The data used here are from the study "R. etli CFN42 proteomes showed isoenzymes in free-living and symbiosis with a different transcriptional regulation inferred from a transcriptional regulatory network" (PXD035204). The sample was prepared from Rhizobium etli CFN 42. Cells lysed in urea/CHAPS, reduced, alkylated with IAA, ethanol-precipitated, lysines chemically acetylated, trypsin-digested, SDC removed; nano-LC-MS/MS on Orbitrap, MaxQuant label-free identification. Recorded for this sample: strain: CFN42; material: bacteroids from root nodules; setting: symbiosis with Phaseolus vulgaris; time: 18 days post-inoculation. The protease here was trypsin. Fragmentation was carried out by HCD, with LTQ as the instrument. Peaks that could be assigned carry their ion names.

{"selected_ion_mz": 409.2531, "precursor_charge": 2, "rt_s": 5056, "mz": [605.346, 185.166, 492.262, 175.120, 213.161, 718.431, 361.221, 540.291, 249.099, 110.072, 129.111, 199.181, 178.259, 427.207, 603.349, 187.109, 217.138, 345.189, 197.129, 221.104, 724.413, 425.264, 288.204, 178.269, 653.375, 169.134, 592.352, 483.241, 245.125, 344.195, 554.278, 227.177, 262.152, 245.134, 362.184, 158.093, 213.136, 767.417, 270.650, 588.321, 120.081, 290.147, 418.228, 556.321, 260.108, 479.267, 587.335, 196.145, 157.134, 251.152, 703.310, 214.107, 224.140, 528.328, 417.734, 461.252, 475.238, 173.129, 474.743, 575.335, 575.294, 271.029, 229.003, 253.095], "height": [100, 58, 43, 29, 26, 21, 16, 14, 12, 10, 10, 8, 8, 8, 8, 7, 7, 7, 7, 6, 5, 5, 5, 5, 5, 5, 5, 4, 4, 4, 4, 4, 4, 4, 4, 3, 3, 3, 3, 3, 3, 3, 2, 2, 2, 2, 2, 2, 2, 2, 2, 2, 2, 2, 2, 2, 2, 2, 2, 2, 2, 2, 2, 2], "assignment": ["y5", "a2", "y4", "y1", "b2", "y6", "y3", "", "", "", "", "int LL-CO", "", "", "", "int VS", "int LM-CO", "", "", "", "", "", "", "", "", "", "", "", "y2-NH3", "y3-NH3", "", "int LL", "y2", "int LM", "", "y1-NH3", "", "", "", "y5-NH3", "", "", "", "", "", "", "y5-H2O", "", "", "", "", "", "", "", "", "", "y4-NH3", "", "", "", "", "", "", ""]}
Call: VLLMVSR, 0.60 / VILMVSR, 0.35
Neutral mass: 816.492 Da
Probable second peptide in the scan: QLMQAILHDR (3+), giving 290.147 [y2], 427.207 [y3], 540.291 [y4], 653.375 [y5], 724.413 [y6]